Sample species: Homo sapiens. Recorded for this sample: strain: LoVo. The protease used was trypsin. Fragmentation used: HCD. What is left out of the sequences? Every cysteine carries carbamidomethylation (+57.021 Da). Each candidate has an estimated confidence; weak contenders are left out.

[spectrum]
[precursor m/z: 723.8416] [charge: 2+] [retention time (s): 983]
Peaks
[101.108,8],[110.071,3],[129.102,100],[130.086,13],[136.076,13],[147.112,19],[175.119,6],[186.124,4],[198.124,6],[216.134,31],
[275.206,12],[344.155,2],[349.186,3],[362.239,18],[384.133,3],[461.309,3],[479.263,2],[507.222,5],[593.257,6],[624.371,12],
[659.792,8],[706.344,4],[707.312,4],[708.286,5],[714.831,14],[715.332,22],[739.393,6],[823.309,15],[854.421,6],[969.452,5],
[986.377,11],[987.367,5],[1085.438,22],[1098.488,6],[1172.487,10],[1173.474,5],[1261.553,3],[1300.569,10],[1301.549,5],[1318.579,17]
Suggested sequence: KGYEDDDYVSKK
Certainty: very strong, 99%
Molecular formula: C63H95N15O24 | Calculated mass: 1445.6674 Da | Intensity explained: 91% | Backbone bonds with an ion: 11 of 11 | Neutral mass: 1445.669 Da
Identified fragments: 101.108 is a1, 129.102 is y1-H2O, 130.086 is y1-NH3, 136.076 is Y immonium, 147.112 is y1, 186.124 is b2, 198.124 is internal-SK-H2O, 216.134 is internal-SK, 275.206 is y2, 349.186 is b3, 362.239 is y3, 461.309 is y4, 593.257 is b5, 624.371 is y5, 659.792 is y11^2, 708.286 is b6, 714.831 is precursor-H2O^2, 715.332 is precursor-NH3^2, 739.393 is y6, 823.309 is b7, 854.421 is y7, 969.452 is y8, 986.377 is b8, 1085.438 is b9, 1098.488 is y9, 1172.487 is b10, 1261.553 is y10, 1300.569 is b11, 1301.549 is y11-NH3, 1318.579 is y11